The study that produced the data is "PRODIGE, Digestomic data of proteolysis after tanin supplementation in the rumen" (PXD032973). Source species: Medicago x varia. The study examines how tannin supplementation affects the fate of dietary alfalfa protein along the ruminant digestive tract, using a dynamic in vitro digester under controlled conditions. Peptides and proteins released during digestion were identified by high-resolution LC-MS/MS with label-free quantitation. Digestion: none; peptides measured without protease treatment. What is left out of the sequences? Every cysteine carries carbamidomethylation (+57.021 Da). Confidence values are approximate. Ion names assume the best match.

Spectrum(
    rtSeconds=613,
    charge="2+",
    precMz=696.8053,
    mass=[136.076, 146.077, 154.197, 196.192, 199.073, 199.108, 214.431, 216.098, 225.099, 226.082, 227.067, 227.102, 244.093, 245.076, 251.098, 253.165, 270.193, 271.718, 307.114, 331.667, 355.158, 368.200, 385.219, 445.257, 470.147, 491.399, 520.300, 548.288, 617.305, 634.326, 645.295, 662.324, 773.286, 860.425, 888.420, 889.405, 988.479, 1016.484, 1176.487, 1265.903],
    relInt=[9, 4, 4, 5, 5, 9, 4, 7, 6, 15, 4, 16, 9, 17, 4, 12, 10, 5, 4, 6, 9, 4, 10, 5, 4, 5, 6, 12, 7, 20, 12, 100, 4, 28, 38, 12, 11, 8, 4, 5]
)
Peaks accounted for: 136.08 immonium Y; 199.11 int PE-28; 216.10 int NE-28; 226.08 int NE-18; 227.10 int PE; 244.09 int NE; 245.08 y2-18; 253.17 b2-17; 270.19 b2; 331.67 b5^2+; 368.20 b3-17; 385.22 b3; 548.29 b4; 645.30 b5-17; 662.32 b5; 860.43 a7; 888.42 b7; 988.48 a8; 1016.48 b8
Candidate: IRDYNPEQNED [0.99]
Molecular formula: C57H85N17O24; Theoretical neutral mass: 1391.5953 Da; Matched intensity: 73%; Precursor neutral mass: 1391.596 Da